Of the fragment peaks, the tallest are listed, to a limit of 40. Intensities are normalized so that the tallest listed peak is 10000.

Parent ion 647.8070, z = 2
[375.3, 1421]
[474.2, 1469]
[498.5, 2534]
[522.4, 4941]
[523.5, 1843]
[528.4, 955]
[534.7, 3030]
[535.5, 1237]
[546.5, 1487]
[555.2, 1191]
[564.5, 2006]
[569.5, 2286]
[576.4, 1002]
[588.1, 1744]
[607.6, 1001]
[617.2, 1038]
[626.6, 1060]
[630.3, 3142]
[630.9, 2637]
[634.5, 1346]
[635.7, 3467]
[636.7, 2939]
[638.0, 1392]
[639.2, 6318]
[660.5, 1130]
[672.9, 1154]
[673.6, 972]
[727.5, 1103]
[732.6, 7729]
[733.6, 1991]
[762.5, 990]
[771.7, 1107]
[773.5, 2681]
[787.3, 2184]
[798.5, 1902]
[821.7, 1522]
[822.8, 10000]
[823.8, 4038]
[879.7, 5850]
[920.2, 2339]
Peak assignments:
375.3 y3
474.2 b5
522.4 y4
523.5 y4 isotope
635.7 y5
639.2 precursor-H2O 2+
660.5 b6
773.5 b7
821.7 y6
Candidates:
#1 ADN(deam)GDWIFSLR (0.95)
Protein: MSP domain-containing protein (SELMODRAFT_271653, D8SK45) | Measured neutral mass: 1293.599 Da

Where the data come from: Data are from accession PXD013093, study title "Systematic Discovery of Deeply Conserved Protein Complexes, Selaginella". This one is from Selaginella moellendorffii. The sample: run type: fraction series; material: green tissue; extract: native protein extract, size exclusion chromatography; fraction: SEC fraction 04. The proteins had been digested by trypsin. The measurements were made on Orbitrap Fusion Lumos. Low-resolution MS/MS; allow 0.5 m/z on fragment masses.